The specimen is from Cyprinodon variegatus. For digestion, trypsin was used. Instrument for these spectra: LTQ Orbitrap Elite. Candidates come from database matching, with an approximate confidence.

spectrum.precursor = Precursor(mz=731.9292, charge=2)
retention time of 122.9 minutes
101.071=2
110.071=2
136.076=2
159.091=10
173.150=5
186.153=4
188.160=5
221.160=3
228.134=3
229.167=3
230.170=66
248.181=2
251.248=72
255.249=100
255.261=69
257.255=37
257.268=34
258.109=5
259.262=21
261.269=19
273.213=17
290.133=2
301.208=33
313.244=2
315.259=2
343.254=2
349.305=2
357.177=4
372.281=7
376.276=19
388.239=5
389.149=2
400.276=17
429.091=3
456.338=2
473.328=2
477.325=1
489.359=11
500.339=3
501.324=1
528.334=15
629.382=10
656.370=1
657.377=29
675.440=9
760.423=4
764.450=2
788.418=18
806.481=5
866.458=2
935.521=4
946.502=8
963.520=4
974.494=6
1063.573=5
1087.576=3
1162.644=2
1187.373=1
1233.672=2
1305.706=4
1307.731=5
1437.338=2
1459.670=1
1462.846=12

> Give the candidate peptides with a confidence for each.
[+229.1629]-AVQEMWLK[+229.1629] (99%)

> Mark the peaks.
- y1, 376.276
- y2, 489.359
- y3, 675.440
- y4, 806.481
- y5, 935.521
- y6, 1063.573
- y7, 1162.644
- b1, 301.208
- b2, 400.276
- b3, 528.334
- b4, 657.377
- b5, 788.418
- b6, 974.494
- b7, 1087.576
- a1, 273.213
- a2, 372.281
- a3, 500.339
- a4, 629.382
- a5, 760.423
- a6, 946.502
- precursor, 1462.846
- int. VQE, 357.177
- int. QEM, 389.149
- Imm-Q, 101.071
- Imm-W, 159.091
- cleaved tag, 230.170

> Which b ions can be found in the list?
b1, b2, b3, b4, b5, b6 and b7.

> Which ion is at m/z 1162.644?
m/z 1162.644, ion y7, the last 7 residues (VQEMWLK), charge 1+.

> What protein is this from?
Enoyl-CoA delta isomerase 1, mitochondrial (A0A3Q2DX51), residues 121 to 128.

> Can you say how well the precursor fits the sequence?
Calc. m/z 731.9283, error +1.3 ppm.